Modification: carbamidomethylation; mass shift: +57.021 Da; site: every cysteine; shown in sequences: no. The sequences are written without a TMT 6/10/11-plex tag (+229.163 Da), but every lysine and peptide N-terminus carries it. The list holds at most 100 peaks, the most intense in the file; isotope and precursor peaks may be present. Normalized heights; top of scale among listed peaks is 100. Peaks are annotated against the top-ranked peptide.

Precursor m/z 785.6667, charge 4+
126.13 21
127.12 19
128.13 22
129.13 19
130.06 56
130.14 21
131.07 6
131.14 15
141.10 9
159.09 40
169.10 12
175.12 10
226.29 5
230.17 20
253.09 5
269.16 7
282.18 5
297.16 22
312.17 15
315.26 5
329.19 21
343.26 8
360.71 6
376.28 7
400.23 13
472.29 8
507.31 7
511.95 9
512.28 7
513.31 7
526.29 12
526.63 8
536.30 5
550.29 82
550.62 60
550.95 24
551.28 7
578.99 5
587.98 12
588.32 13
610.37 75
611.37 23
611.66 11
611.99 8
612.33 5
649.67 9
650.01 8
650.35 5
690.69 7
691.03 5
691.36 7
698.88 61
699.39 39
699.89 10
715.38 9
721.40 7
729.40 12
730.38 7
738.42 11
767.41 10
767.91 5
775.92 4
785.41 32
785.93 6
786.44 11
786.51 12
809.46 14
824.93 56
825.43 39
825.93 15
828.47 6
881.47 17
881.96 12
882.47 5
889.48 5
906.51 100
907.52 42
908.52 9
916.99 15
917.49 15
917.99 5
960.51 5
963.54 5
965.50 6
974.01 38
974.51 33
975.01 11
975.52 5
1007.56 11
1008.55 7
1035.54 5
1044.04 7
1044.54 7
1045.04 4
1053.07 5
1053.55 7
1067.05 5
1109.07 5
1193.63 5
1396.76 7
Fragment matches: reporter ion (126.13), reporter ion (127.12), reporter ion (128.13), reporter ion (129.13), reporter ion (130.14), reporter ion (131.14), int(PA-CO) (141.10), imm. W (159.09), int(PA) (169.10), y1 (175.12), tag ion (230.17), int(DH) (253.09), int(PLA) (282.18), int(PAQ) (297.16), y3-NH3 (312.17), a1 (315.26), y3 (329.19), b1 (343.26), y4 (400.23), b2 (472.29), b11(3+) (511.95), b11(3+)+i (512.28), y5 (513.31), b7(2+) (536.30), b12(3+) (550.29), b12(3+)+i (550.62), b12(3+)+2i (550.95), b13(3+) (587.98), b13(3+)+i (588.32), y6 (610.37), y6+i (611.37), b14(3+) (611.66), b14(3+)+i (611.99), b14(3+)+2i (612.33), b15(3+) (649.67), b15(3+)+i (650.01), b10(2+) (698.88), b10(2+)+i (699.39), b10(2+)+2i (699.89), y7-NH3 (721.40), b4 (729.40), y7 (738.42), b11(2+) (767.41), b11(2+)+i (767.91), y8 (809.46), b12(2+) (824.93), b12(2+)+i (825.43), b12(2+)+2i (825.93), b5 (828.47), b13(2+) (881.47), y9-NH3 (889.48), y9 (906.51), y9+i (907.52), y9+2i (908.52), b14(2+) (916.99), b14(2+)+i (917.49), b14(2+)+2i (917.99), b15-NH3(2+) (965.50), b15(2+) (974.01), b15(2+)+i (974.51), b15(2+)+2i (975.01), b15(2+)+3i (975.52), y10 (1007.56), b16(2+) (1067.05), y11 (1193.63), b10 (1396.76)
Candidate sequences: {"LEQEVSRPIDHDLANWTPAQPLAPGR": "99%"}
Mods: only the fixed ones | Molecular formula: C136[13C]4H220N39[15N]O42 | Calculated mass: 3138.6413 Da | Precursor mass error: -1.2 ppm | Intensity explained: 81% | Backbone bonds with an ion: 20 of 25 | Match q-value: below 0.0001 | Protein match: Breast cancer anti-estrogen resistance protein 1 (BCAR1, P56945) | Residues: 707-732 | Protein's organism: Homo sapiens | Measured neutral mass: 3138.638 Da | Order taken from the database: Q3-E4, S6-R7, P8-D10, P24-G25

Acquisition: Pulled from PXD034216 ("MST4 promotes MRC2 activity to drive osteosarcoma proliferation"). The material is from Homo sapiens. Sample conditions: strain: SaOS-2; material: osteosarcoma cells; tmt mix: MST4 overexpression and empty vector control, three replicates each. The protease here was trypsin. The instrument was Orbitrap Fusion, and the fragmentation method was HCD.